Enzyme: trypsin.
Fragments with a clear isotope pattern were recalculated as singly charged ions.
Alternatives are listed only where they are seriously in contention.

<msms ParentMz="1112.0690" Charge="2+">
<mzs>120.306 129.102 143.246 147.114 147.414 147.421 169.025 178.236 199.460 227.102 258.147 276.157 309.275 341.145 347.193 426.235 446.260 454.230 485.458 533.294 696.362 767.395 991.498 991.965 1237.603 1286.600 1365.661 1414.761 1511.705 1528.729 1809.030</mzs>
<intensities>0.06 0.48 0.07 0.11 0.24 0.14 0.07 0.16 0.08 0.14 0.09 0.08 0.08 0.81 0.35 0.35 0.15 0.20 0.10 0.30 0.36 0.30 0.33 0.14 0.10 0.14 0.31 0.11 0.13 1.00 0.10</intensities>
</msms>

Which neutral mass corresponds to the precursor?
2222.123 Da [(m/z − 1.00728) × 2].

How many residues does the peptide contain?
19 amino acid residues.

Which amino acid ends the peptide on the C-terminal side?
K (lysine).

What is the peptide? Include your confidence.
LKPENIYENNQLAYSVAEK
Estimated confidence: confident, 99%

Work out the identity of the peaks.
147.114: y1 +K
276.157: y2 +E
347.193: y3 +A
446.260: y4 +V
533.294: y5 +S
696.362: y6 +Y
767.395: y7 +A
1365.661: y12
1528.729: y13 +Y
129.102: y1-H2O
258.147: y2-H2O
1511.705: y13-NH3
227.102: internal PE
341.145: internal PEN
454.230: internal PENI